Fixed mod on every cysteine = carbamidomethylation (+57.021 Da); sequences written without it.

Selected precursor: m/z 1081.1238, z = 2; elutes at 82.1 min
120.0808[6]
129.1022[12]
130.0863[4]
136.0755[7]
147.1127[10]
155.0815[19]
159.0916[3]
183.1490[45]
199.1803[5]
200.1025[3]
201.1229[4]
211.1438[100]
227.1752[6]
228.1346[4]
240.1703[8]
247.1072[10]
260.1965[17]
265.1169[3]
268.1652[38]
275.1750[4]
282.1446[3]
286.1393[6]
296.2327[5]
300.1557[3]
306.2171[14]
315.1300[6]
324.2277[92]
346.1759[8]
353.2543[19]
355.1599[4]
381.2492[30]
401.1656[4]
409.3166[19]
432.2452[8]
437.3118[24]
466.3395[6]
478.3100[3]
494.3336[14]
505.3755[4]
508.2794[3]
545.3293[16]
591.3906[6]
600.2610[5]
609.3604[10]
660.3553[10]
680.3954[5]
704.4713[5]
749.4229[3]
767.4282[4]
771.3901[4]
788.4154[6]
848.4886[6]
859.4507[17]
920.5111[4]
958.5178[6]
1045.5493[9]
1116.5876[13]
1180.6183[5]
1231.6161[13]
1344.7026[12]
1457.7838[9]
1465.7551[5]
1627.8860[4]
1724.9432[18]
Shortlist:
#1 LPILPGIIIDASVAQDLGDIK, probability 99%
Mods: none
Elemental formula: C99H169N23O30
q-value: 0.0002
Protein: Pyruvate, phosphate dikinase (TDE_0844, Q73PF5)
Observed mass: 2160.233 Da
Residues the ladder does not order: L1-P2, G18-D19
Ions assigned:
211.1438  b2
324.2277  b3
183.1490  a2
268.1652  LPG internal
381.2492  ILPG internal
437.3118  b4
155.0815  PG internal
409.3166  a4
1724.9432  y17
260.1965  y2
859.4507  y8
545.3293  y5
306.2171  b3-H2O
494.3336  PGIII internal
1231.6161  y12
1116.5876  y11
129.1022  y1-H2O
1344.7026  y13
609.3604  PGIIID internal
660.3553  y6
147.1127  y1
1045.5493  y10
1457.7838  y14
432.2452  y4
788.4154  y7
286.1393  DLG internal
227.1752  IL internal
958.5178  y9
315.1300  AQD internal
591.3906  b6
296.2327  a3
199.1803  IL-CO internal
704.4713  b7
130.0863  y1-NH3
771.3901  y7-NH3
401.1656  DLGD internal
1627.8860  y16
200.1025  AQ internal
300.1557  IDA internal

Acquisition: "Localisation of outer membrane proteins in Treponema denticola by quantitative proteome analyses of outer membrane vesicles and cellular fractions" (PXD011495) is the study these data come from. The origin of the sample is Treponema denticola ATCC 35405. Conditions of this sample: strain: ATCC 35405. Proteins were proteolysed with trypsin. The experiment used Q Exactive as its mass spectrometer.